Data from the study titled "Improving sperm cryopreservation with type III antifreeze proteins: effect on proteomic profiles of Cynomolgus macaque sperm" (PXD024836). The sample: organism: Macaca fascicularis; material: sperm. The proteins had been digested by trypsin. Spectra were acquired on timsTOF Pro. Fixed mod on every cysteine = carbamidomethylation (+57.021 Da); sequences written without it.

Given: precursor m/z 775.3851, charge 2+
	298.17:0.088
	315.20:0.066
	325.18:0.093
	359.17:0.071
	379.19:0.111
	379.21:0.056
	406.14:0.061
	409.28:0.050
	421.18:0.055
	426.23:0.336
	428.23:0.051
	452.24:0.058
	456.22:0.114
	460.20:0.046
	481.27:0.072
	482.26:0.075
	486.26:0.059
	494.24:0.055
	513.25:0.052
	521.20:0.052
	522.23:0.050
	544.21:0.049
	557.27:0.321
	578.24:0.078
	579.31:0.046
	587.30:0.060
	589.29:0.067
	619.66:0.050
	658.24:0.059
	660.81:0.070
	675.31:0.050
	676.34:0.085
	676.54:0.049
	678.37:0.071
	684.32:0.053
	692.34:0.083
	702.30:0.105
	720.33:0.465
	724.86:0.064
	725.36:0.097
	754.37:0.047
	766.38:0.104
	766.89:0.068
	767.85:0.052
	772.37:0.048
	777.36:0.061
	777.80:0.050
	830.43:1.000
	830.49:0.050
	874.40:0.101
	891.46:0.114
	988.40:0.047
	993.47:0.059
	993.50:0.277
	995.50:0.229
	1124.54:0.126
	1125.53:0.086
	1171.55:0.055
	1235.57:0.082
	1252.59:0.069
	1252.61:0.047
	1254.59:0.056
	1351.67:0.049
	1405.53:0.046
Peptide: TPVQMYPGPTVMTK
Posterior probability: 0.99
PTMs: none | Molecular formula: C69H112N16O20S2 | Matched intensity: 59% | Bonds covered: 9 of 13 | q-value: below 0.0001 | Neutral mass: 1548.756 Da | Order taken from the database: P7-G8, T10-V11, M12-K14
Annotated peaks: 298.17 is b3, 325.18 is internal-PVQ, 379.21 is y3, 426.23 is b4, 452.24 is internal-PGPTV, 456.22 is internal-PVQM, 522.23 is internal-VQMY, 557.27 is b5, 579.31 is y5, 676.34 is y12^2, 692.34 is a6, 720.33 is b6, 724.86 is y13^2, 725.36 is y13^2 isotope, 766.38 is precursor-H2O^2, 766.89 is precursor-NH3^2, 830.43 is y8, 874.40 is b8, 993.50 is y9, 1124.54 is y10, 1171.55 is b11, 1235.57 is y11-NH3, 1252.61 is y11, 1351.67 is y12